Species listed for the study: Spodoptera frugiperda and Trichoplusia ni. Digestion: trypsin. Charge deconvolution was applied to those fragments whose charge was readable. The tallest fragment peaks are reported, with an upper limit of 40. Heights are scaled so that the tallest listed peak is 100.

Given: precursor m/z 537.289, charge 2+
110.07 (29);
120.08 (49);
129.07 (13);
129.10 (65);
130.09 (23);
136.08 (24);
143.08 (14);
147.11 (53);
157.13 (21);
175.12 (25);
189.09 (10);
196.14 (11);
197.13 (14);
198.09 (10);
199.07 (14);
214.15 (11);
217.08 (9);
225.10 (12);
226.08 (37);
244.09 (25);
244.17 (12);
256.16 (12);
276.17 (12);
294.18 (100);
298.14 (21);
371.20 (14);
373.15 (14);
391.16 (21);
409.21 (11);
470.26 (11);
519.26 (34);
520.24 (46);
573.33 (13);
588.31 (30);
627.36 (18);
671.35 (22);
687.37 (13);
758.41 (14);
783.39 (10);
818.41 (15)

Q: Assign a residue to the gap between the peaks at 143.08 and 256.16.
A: The match is leucine or isoleucine (L/I): gap 113.08, residue mass 113.08.

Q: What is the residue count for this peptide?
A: Length: 11 residues.

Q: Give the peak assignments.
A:
imm(H)	110.07
imm(F)	120.08
y1-H2O	129.10
y1-NH3	130.09
b2	143.08
y1	147.11
b3	256.16
y3	371.20
y7	671.35
y8	818.41

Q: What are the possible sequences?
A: AALFGVGSHSK
Confidence: 98%
Runners-up: none in contention

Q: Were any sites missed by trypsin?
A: No site was missed.

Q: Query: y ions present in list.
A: y1, y3, y7 and y8.

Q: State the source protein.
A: Ribosome production factor 2 homolog (SFRICE_024089, A0A2H1VGJ6, Spodoptera frugiperda), residues 87 to 97; number of other genes with the same peptide: 3.

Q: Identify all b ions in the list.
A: b2 and b3.